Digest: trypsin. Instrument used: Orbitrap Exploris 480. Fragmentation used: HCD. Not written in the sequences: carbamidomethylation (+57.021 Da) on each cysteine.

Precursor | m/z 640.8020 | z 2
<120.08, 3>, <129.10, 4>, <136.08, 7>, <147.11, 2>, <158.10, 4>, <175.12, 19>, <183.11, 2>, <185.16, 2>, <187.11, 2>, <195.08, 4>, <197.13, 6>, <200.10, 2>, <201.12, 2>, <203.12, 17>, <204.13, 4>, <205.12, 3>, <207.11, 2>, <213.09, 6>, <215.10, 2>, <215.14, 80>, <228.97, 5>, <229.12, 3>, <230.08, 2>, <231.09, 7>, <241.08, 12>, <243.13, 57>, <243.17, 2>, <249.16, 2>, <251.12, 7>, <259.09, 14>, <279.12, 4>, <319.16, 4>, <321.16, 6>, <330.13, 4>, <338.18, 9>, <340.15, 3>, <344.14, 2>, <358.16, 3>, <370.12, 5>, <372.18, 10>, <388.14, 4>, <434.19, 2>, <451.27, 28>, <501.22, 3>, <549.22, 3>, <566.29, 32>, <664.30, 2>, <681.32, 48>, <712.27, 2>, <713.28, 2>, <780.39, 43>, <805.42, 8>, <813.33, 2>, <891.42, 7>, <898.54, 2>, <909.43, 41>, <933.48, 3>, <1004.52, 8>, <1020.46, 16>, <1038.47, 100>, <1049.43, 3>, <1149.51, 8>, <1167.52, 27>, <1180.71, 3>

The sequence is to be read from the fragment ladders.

The precursor m/z of 640.8020 at charge 2+ translates to a neutral mass of 1279.589 Da.

y series, reading in from the C-terminus, initial value water plus a proton (19.018):
y1 175.12: +156.10 = R
y2 338.18: +163.06 = Y
y3 451.27: +113.09 = L/I
y4 566.29: +115.02 = D
y5 681.32: +115.03 = D
y6 780.39: +99.07 = V
y7 909.43: +129.04 = E
y8 1038.47: +129.04 = E
y9 1167.52: +129.05 = E
Gap between the last y ion and the whole peptide (MH+): 113.08 = L/I

b series, N-terminal residue first, counted from a proton (1.007):
b2 243.13: +242.12 = a gap consistent with E + L/I, or K + N
b3 372.18: +129.05 = E
b4 501.22: +129.04 = E

We match the spectrum to LEEEVDDLYR, calculated mass 1279.593 Da. Telling L from I takes more than these masses.

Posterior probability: 0.99
Explained peaks: 1038.47: y8; 215.14: a2; 243.13: b2; 681.32: y5; 780.39: y6; 909.43: y7; 566.29: y4; 451.27: y3; 1167.52: y9; 175.12: y1; 1020.46: y8-H2O; 259.09: internal EE; 241.08: internal EE-H2O; 372.18: b3; 338.18: y2; 1149.51: y9-H2O; 136.08: immonium Y; 891.42: y7-H2O; 321.16: y2-NH3; 370.12: internal EEE-H2O; 388.14: internal EEE; 330.13: internal VDD; 501.22: b4; 358.16: internal EEV; 229.12: internal EV; 340.15: internal EEV-H2O; 344.14: internal EVD; 201.12: internal EV-CO